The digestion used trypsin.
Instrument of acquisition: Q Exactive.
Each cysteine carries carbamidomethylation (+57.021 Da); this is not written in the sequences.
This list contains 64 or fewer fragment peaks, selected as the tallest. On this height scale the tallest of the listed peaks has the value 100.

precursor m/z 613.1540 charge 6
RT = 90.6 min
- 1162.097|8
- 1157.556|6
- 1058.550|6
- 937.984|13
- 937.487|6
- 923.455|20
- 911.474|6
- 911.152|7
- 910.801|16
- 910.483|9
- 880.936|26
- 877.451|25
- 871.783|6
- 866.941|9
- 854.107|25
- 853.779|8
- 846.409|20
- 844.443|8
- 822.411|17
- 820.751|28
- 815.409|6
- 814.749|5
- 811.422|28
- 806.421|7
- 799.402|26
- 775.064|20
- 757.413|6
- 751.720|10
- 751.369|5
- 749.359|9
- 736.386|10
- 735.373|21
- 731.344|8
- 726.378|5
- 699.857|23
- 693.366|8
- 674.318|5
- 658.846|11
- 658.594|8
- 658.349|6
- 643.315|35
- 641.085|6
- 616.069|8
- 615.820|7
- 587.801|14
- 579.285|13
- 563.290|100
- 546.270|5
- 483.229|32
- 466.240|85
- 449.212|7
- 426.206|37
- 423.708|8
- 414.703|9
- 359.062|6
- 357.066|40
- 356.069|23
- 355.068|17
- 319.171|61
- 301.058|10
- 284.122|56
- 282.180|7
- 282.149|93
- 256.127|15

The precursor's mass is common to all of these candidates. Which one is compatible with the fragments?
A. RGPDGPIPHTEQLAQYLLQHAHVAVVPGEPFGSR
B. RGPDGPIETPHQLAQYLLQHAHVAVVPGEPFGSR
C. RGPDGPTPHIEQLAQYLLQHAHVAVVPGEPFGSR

Select B (RGPDGPIETPHQLAQYLLQHAHVAVVPGEPFGSR).

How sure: confident
Interpreted peaks: y5 2+ at 282.149; int PGE at 284.122; y3 at 319.171; y8-H2O 2+ at 414.703; y8 2+ at 423.708; b4 at 426.206; y4-NH3 at 449.212; y4 at 466.240; b5 at 483.229; y5-NH3 at 546.270; y5 at 563.290; b11 2+ at 579.285; b12 2+ at 643.315; y6-H2O at 674.318; b7 at 693.366; b13 2+ at 699.857; b14-H2O 2+ at 726.378; y7-H2O at 731.344; b14 2+ at 735.373; y7 at 749.359; b21 3+ at 775.064; b15 2+ at 799.402; b22 3+ at 820.751; b8 at 822.411; y16 2+ at 844.443; y8 at 846.409; b23 3+ at 853.779; b24 3+ at 877.451; b16 2+ at 880.936; b25 3+ at 910.483; b9 at 923.455; b17 2+ at 937.487; b17 2+ iso1 at 937.984; b11 at 1157.556; b21 2+ at 1162.097